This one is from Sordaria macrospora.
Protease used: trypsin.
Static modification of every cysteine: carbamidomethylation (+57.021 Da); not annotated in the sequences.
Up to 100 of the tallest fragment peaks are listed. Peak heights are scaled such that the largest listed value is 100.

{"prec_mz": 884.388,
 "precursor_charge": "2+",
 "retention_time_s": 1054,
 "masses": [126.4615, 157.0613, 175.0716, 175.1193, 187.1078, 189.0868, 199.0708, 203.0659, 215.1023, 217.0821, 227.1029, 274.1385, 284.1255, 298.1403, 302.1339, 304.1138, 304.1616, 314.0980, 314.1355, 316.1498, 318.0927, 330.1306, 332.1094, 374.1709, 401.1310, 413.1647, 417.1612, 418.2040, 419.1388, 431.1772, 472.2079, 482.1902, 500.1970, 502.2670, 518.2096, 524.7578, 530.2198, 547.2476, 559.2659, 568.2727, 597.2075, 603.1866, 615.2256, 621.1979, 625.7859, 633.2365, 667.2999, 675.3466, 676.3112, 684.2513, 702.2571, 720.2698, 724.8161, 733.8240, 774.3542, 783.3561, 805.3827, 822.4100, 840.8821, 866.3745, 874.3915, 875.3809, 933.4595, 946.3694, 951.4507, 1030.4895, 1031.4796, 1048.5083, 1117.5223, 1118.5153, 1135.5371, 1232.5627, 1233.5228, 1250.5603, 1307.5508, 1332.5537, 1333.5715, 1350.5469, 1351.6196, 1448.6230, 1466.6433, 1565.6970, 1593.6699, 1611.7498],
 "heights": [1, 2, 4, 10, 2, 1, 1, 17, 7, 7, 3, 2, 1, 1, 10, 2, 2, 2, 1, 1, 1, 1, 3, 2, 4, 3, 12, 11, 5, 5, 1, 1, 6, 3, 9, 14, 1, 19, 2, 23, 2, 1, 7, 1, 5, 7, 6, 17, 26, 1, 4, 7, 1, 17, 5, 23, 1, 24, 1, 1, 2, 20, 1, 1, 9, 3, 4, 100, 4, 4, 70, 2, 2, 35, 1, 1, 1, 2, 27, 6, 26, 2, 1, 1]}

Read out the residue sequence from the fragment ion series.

Precursor at m/z 884.388 and 2+, hence neutral mass 1766.761 Da.

From a start of water plus a proton (19.018), the y ions read from the C-terminal end:
y1 175.1193: +156.1015 = R
y2 304.1616: +129.0423 = E
y3 418.2040: +114.0424 = N
y4 547.2476: +129.0436 = E
y5 675.3466: +128.0990 = K
y6 822.4100: +147.0634 = F
y7 951.4507: +129.0407 = E
y8 1048.5083: +97.0576 = P
y9 1135.5371: +87.0288 = S
y10 1250.5603: +115.0232 = D
y11 1351.6196: +101.0593 = T
y12 1466.6433: +115.0237 = D
y13 1565.6970: +99.0537 = V
Delta (MH+ - last y): 202.07 = tentatively A + M, or D + S, order unknown

b ions: N-terminus first, starting mass one proton (1.007):
b2 203.0659: +202.0586 = tentatively A + M, or D + S, order unknown
b3 302.1339: +99.0680 = V
b4 417.1612: +115.0273 = D
b5 518.2096: +101.0484 = T
b6 633.2365: +115.0269 = D
b7 720.2698: +87.0333 = S
b9 946.3694: +226.0996 = tentatively E + P, order unknown
b ion 1593.6699: +647.3005 = a gap of unknown composition
Going from the last b ion to the whole peptide (MH+ minus water): 156.09 = R

These steps get as far as [202.0586]VDTDSPEFKENER, leaving the gaps open.

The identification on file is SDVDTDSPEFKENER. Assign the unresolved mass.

- SD: calculated 202.059, observed 202.0586
Calculated mass 1766.760 Da; observed 1766.761 Da.

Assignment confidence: 99%
Ions assigned: y8 = 1048.5083 | y9 = 1135.5371 | y10 = 1250.5603 | y11 = 1351.6196 | y11²⁺ = 676.3112 | y12 = 1466.6433 | y6 = 822.4100 | y13²⁺ = 783.3561 | y9²⁺ = 568.2727 | precursor-H2O²⁺ = 875.3809 | y4 = 547.2476 | y12²⁺ = 733.8240 | b2 = 203.0659 | y5 = 675.3466 | y8²⁺ = 524.7578 | b4 = 417.1612 | y3 = 418.2040 | b3 = 302.1339 | y1 = 175.1193 | b5 = 518.2096 | y7 = 951.4507 | b7 = 720.2698 | internal DT = 217.0821 | internal DV = 215.1023 | b6 = 633.2365 | b6-H2O = 615.2256 | y11-H2O²⁺ = 667.2999 | b5-H2O = 500.1970 | y12-H2O = 1448.6230 | y10²⁺ = 625.7859 | internal DTDS = 419.1388 | y13-H2O²⁺ = 774.3542 | internal DVDT = 431.1772 | b7-H2O = 702.2571 | y8-NH3 = 1031.4796 | y9-NH3 = 1118.5153 | a2 = 175.0716 | y9-H2O = 1117.5223 | y8-H2O = 1030.4895 | internal PEFK = 502.2670 | internal PE = 227.1029 | internal DTD = 332.1094 | internal TDS = 304.1138 | internal DV-CO = 187.1078 | internal PEF = 374.1709 | a3 = 274.1385 | y10-H2O = 1232.5627 | y13 = 1565.6970 | y2 = 304.1616 | y10-NH3 = 1233.5228 | y9-H2O²⁺ = 559.2659 | internal DTD-H2O = 314.0980 | internal DVD = 330.1306 | internal VDT = 316.1498 | y14²⁺ = 840.8821 | internal VDT-H2O = 298.1403 | y12-H2O²⁺ = 724.8161 | b14 = 1593.6699 | b12-H2O = 1332.5537 | y6-NH3 = 805.3827 | b9 = 946.3694 | internal DT-CO = 189.0868 | internal SPE = 314.1355 | y4-NH3 = 530.2198 | b3-H2O = 284.1255 | internal DT-H2O = 199.0708